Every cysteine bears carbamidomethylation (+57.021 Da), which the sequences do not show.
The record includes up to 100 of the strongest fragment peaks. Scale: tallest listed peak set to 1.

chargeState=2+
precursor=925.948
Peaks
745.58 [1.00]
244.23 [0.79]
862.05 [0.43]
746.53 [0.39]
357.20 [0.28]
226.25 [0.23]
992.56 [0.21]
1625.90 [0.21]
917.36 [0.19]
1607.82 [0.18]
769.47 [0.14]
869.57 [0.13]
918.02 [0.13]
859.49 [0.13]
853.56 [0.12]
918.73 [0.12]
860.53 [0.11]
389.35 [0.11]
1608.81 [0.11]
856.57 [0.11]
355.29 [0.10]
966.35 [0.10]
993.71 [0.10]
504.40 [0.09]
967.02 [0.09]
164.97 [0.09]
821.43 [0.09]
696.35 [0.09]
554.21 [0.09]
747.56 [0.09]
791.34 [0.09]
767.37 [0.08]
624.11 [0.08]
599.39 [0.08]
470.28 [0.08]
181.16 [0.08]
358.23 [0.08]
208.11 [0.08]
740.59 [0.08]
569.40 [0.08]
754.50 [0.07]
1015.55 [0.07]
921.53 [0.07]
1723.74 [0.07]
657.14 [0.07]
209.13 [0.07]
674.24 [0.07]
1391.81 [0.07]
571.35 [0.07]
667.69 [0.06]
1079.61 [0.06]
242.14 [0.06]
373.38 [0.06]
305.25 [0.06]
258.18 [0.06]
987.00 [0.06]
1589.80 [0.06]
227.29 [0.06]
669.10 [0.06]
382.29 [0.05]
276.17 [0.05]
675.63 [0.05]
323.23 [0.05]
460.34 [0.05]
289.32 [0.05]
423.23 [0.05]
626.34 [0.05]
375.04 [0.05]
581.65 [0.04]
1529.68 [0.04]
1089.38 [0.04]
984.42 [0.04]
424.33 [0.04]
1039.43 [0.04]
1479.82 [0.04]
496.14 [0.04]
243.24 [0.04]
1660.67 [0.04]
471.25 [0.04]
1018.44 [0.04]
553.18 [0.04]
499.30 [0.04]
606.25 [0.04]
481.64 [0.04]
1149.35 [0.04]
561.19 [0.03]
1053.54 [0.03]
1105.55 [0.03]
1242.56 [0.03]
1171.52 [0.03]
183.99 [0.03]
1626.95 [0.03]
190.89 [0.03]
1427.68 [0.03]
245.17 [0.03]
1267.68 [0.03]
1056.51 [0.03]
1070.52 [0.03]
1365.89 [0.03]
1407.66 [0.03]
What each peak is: 244.23 y2 | 373.38 y3 | 460.34 y4 | 859.49 y8 | 1242.56 y12 | 1427.68 y14 | 1625.90 y16 | 862.05 y17++ | 226.25 b2 | 323.23 b3 | 424.33 b4 | 921.53 b9 | 992.56 b10 | 1391.81 b14 | 696.35 b14++ | 1607.82 b16 | 355.29 y3-H2O | 305.25 b3-H2O | 1589.80 b16-H2O | 993.71 b10 13C | 1626.95 y16 13C
Matches:
#1 KPPTANNSQ(-17.03)APSTNSEPK, 0.30
#2 KPPTANN(-17.03)SQAPSTNSEPK, 0.30
#3 KPPTAN(-17.03)NSQAPSTNSEPK, 0.15
Positional isomers that this scan does not fully resolve.
Observed mass: 1849.881 Da

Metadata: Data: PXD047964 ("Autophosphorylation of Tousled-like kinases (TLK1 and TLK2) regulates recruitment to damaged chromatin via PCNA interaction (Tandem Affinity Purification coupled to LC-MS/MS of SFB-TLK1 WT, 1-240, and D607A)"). Organism: Homo sapiens. Digestion of the proteins employed trypsin. Instrument = Orbitrap Fusion Lumos. Fragment tolerance: 0.5 m/z.